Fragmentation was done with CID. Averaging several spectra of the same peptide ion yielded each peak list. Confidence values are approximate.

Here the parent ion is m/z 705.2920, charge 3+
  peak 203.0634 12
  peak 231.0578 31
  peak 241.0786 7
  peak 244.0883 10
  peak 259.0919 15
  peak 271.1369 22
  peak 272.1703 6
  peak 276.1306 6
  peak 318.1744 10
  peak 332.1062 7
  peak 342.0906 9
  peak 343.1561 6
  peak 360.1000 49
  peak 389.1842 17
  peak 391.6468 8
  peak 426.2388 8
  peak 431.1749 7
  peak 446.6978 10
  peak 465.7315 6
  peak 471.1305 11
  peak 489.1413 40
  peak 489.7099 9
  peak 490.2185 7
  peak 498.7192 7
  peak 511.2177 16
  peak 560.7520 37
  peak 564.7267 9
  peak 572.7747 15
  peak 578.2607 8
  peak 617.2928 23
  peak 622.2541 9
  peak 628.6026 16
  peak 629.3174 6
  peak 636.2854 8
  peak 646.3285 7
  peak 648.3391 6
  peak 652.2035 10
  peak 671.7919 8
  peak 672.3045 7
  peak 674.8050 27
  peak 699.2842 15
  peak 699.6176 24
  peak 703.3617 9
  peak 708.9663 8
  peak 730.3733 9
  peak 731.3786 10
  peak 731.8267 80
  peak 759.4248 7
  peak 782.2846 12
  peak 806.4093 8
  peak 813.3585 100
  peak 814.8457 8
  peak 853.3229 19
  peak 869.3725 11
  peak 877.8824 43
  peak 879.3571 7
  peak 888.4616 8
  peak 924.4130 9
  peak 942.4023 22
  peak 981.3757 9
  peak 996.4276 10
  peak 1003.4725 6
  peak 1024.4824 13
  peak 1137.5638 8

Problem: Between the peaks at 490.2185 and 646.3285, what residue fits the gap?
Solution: Measured gap 156.1100 versus residue mass 156.1011: a match to arginine (R).

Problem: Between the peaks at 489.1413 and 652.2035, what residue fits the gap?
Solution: Here the gap is 163.0622, a match for tyrosine (Y) with its residue mass of 163.0633.

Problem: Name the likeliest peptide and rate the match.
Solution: DDEEYNDIVEDMREEGR, near certain, 99%

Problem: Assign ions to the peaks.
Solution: 490.22 is y4, 646.33 is y5 +R, 389.18 is y6^2+ +M, 446.70 is y7^2+ +D, 511.22 is y8^2+ +E, 560.75 is y9^2+ +V, 617.29 is y10^2+ +I, 674.81 is y11^2+ +D, 731.83 is y12^2+ +N, 813.36 is y13^2+ +Y, 877.88 is y14^2+ +E, 942.40 is y15^2+ +E, 628.60 is y15^3+, 231.06 is b2 +DD, 360.10 is b3 +E, 489.14 is b4 +E, 652.20 is b5 +Y, 869.37 is y14-17^2+, 342.09 is b3-18, 471.13 is b4-18, 203.06 is a2, 332.11 is a3, 699.28 is parent-18^3+, 699.62 is parent-17^3+, 241.08 is internal EE-18, 259.09 is internal EE, 343.16 is internal NDI